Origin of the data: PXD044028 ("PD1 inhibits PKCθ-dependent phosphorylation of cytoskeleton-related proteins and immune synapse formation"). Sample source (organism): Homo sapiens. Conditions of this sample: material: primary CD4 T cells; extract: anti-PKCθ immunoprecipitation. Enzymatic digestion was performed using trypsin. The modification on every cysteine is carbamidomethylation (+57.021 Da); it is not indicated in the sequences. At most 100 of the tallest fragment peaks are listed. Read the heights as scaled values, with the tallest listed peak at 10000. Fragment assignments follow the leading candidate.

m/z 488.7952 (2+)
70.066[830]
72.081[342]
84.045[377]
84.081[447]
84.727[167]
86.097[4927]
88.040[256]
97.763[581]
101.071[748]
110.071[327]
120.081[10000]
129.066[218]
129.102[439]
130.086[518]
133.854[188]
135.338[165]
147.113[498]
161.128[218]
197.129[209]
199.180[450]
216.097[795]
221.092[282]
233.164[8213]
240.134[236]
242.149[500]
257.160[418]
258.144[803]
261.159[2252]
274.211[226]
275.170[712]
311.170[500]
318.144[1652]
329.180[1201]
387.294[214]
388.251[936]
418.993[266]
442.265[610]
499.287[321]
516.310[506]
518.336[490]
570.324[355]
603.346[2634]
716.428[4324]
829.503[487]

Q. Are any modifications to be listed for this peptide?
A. No, there is none to report.

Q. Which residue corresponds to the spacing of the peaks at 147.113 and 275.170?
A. Gap: 128.057 | Match: glutamine (Q) | Residue mass: 128.059

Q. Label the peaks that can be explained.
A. y1 (147.11), y2 (275.17), y3 (388.25), y4 (516.31), y5 (603.35), y6 (716.43), y7 (829.50), b2 (261.16), y1-H2O (129.10), y1-NH3 (130.09), y2-H2O (257.16), y2-NH3 (258.14), y4-NH3 (499.29), a2 (233.16), int. SQ (216.10), int. QL (242.15), int. LSQ-H2O (311.17), int. LSQ (329.18), int. LLSQ (442.27), immonium Q-NH3 (84.05), immonium K-NH3 (84.08), immonium L/I (86.10), immonium Q (101.07), immonium F (120.08)

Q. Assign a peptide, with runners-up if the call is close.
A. FLLSQLQK - 99%